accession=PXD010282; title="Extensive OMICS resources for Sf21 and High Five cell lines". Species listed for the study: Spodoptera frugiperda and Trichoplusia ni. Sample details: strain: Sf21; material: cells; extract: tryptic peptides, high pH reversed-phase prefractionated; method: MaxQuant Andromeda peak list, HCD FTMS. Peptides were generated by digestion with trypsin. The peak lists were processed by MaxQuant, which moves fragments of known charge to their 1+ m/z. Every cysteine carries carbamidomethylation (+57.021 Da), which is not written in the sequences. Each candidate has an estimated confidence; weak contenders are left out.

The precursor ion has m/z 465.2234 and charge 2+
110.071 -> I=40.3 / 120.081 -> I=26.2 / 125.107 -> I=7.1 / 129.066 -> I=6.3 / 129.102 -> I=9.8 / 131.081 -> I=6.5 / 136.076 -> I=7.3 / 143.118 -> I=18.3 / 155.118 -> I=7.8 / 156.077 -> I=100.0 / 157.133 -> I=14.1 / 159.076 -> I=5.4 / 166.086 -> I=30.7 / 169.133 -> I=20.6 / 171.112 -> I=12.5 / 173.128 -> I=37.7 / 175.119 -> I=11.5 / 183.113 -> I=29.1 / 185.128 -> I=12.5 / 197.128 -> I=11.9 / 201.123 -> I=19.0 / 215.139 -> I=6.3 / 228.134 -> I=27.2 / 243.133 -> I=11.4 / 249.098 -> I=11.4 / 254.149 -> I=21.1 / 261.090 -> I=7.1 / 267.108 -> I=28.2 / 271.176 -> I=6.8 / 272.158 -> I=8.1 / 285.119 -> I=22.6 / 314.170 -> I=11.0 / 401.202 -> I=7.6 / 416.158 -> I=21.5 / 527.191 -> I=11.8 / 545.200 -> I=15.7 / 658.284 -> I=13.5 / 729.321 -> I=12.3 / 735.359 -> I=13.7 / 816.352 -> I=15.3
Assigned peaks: {"imm(H)": 110.071, "int(SA-CO)": 131.081, "y1": 156.077, "int(AL-CO)": 157.133, "int(SA)": 159.076, "a2": 173.128, "b2-H2O": 183.113, "int(AL)": 185.128, "b2": 201.123, "int(LE-CO)": 215.139, "int(LE)": 243.133, "b3-H2O": 254.149, "int(EM)": 261.090, "y2-H2O": 267.108, "b3": 272.158, "y2": 285.119, "int(ALE)": 314.170, "int(SALE)": 401.202, "y3": 416.158, "y4-H2O": 527.191, "y4": 545.200, "y5": 658.284, "y6": 729.321, "y7": 816.352}
Best match: LSALEMEH (confidence 0.99)
Formula: C39H64N10O14S
Precursor mass error: -0.2 ppm
Explained intensity: 68%
Backbone bonds with an ion: 7 of 7
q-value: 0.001
From protein: Acetyl-CoA carboxylase isoform X1 (LOC118280471, A0A9R0E1S2)
Residues: 2378-2385
Species: Spodoptera frugiperda